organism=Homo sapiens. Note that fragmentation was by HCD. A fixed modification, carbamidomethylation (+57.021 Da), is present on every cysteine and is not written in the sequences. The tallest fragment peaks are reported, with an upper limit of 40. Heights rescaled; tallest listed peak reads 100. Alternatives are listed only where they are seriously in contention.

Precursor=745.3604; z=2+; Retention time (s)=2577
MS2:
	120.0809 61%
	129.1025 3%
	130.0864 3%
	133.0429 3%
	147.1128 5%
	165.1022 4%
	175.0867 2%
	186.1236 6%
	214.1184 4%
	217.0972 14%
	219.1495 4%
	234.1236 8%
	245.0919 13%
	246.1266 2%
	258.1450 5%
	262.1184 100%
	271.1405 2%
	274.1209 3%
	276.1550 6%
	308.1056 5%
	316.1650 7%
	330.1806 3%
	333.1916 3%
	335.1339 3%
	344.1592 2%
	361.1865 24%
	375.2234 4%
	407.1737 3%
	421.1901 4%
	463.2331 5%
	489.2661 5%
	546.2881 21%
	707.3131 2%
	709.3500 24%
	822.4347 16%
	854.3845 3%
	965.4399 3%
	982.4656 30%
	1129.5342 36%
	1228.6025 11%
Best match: FNVFCLYGNVEK
Est. probability: 99%
Modifications: only the fixed ones
Molecular formula: C69H100N16O19S
Precursor mass error: -0.6 ppm
Matched intensity: 90%
Bonds covered: 10 of 11
Source protein: Heterogeneous nuclear ribonucleoprotein L (HNRNPL, P14866)
Organism: Homo sapiens
Interpreted peaks: 147.1128 -> y1+ +K; 276.1550 -> y2+ +E; 375.2234 -> y3+ +V; 489.2661 -> y4+ +N; 546.2881 -> y5+ +G; 709.3500 -> y6+ +Y; 822.4347 -> y7+ +L; 982.4656 -> y8+ +C; 1129.5342 -> y9+ +F; 1228.6025 -> y10+ +V; 262.1184 -> b2+ +FN; 361.1865 -> b3+ +V; 129.1025 -> y1-H2O+; 130.0864 -> y1-NH3+; 258.1450 -> y2-H2O+; 965.4399 -> y8-NH3+; 245.0919 -> b2-NH3+; 344.1592 -> b3-NH3+; 234.1236 -> a2+; 333.1916 -> a3+; 186.1236 -> internal NV-CO; 214.1184 -> internal NV; 246.1266 -> internal CL-CO; 271.1405 -> internal GNV; 274.1209 -> internal CL; 308.1056 -> internal FC; 335.1339 -> internal YGN; 407.1737 -> internal VFC; 421.1901 -> internal FCL; 120.0809 -> immonium F; 133.0429 -> immonium C(cam)